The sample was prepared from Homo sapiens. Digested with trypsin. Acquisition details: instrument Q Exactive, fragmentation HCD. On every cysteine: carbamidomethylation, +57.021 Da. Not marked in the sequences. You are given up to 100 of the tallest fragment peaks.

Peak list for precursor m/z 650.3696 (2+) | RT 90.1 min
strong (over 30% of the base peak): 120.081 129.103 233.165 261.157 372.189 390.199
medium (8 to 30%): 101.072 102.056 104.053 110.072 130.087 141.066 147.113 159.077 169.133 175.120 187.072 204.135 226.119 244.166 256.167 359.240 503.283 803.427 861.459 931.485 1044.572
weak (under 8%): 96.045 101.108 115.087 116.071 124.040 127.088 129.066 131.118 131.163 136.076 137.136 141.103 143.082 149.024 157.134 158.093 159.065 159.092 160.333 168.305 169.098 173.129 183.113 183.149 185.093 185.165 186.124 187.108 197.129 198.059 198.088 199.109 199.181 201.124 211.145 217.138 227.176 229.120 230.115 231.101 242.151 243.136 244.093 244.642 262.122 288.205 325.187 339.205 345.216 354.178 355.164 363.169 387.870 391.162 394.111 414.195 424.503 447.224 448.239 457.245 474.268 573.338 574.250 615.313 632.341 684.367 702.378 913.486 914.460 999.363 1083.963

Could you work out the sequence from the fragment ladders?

The neutral mass is 1298.725 Da for the 2+ precursor at m/z 650.3696.

y ladder from the C-terminus, baseline water + proton = 19.018:
y1 175.120: +156.102 = R
y2 288.205: +113.085 = L/I
y3 359.240: +71.035 = A
y4 474.268: +115.028 = D
y5 573.338: +99.070 = V
y6 702.378: +129.040 = E
y7 803.427: +101.049 = T
y8 931.485: +128.058 = Q
y9 1044.572: +113.087 = L/I
From the end of the y ladder to the whole peptide (MH+): 255.16 = possibly R + V (order not shown)

With a proton (1.007) as the starting point, the b ladder from the N-terminus reads:
b2 143.082: +142.075 = a mass that would fit A + A
b3 256.167: +113.085 = L/I

Result: [gap 142.075]LLQTEVDALR, incomplete where a mass is shown. L stands for leucine or isoleucine, which have the same mass.

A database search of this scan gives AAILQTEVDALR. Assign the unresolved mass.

- AA: calculated 142.074, observed 142.075
The peptide's calculated mass is 1298.719 Da.

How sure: 0.99
Interpreted peaks:
101.072 imm Q
102.056 imm E
115.087 a2
143.082 b2
158.093 y1-NH3
175.120 y1
256.167 b3
288.205 y2
359.240 y3
457.245 y4-NH3
474.268 y4
573.338 y5
684.367 y6-H2O
702.378 y6
803.427 y7
913.486 y8-H2O
914.460 y8-NH3
931.485 y8
1044.572 y9